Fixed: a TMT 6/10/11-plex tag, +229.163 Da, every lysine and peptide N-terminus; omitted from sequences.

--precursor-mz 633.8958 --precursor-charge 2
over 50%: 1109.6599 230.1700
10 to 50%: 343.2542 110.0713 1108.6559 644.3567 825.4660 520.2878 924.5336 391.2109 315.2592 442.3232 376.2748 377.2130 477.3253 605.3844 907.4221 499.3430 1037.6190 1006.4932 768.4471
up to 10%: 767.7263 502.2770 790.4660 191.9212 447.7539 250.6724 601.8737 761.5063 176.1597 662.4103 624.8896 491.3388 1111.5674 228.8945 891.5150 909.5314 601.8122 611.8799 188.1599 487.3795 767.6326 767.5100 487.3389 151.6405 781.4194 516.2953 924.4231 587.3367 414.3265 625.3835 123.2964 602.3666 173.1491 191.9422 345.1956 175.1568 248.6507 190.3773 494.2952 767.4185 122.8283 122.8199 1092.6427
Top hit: LVGYQTK
Confidence: 99%
Alternatives: nothing close
Precursor mass error: +1.7 ppm
Share of listed intensity explained: 38%
Organism: Lacticaseibacillus rhamnosus
Observed mass: 1265.777 Da
Order not fixed by the main ion series: none
Assignments: 230.1700: intact tag, 315.2592: a1, 343.2542: b1, 376.2748: y1, 414.3265: a2, 442.3232: b2, 477.3253: y2, 499.3430: b3, 605.3844: y3, 624.8896: precursor-H2O++, 625.3835: precursor-NH3++, 662.4103: b4, 768.4471: y4, 790.4660: b5, 825.4660: y5, 891.5150: b6, 924.5336: y6
Probable co-eluting peptide: NATAGHLVGNTDPFTR [z=3] - 516.2953: b3, 520.2878: y4, 587.3367: b4, 644.3567: b5, 781.4194: b6, 907.4221: y8, 1006.4932: y9

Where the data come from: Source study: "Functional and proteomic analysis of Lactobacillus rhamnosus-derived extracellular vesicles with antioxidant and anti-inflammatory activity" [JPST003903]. The specimen is from Lacticaseibacillus rhamnosus. Sample conditions: strain: BS-Pro-8 (KCTC 15876BP); material: bacterial vesicles (extracellular vesicles and cell-derived vesicles, pooled); method: TMT 6-plex, nano-LC C18, Orbitrap Exploris 480; tmt channels: extracellular vesicles and cell-derived vesicles. Enzymatic digestion was performed using trypsin. These are HCD spectra.